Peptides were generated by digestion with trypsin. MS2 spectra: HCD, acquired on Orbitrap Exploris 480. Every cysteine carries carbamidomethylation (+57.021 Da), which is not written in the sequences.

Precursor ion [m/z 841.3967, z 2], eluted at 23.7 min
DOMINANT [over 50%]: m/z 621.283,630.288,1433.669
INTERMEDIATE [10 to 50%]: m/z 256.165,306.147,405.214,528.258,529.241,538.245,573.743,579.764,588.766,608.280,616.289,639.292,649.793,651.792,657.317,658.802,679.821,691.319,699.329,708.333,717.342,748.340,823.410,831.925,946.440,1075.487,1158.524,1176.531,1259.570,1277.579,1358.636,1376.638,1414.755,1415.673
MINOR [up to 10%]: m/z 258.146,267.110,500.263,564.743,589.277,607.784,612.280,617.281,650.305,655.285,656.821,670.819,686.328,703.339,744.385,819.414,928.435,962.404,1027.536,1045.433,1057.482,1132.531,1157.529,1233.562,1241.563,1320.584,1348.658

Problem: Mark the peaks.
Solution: 630.29 (b11-H2O^2); 1433.67 (b13); 1259.57 (b11-H2O); 708.33 (b13-H2O^2); 1277.58 (b11); 1075.49 (b9); 579.76 (b10-H2O^2); 1376.64 (b12); 691.32 (b5); 748.34 (b6); 1158.52 (b10-H2O); 1358.64 (b12-H2O); 679.82 (b12-H2O^2); 1176.53 (b10); 717.34 (b13^2); 639.29 (b11^2); 538.25 (b9^2); 588.77 (b10^2); 529.24 (b9-H2O^2); 946.44 (b8); 405.21 (y4); 256.17 (internal VGV); 1415.67 (b13-H2O); 528.26 (b4); 306.15 (y3); 1057.48 (b9-H2O); 258.15 (internal TVG); 500.26 (a4); 1348.66 (a12); 928.44 (b8-H2O)

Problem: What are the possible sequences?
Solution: IYNHYGPTETTVGVM (very strong, 99%)

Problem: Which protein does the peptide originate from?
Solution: Non-ribosomal peptide synthase (MXAN_4598, Q1D3K7), residues 744 to 758.

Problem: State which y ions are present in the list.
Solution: y3 and y4.

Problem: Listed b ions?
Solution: b4, b5, b6, b8, b9, b10, b11, b12 and b13.

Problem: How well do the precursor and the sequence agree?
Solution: Calculated m/z 841.3982 implies an error of -1.7 ppm.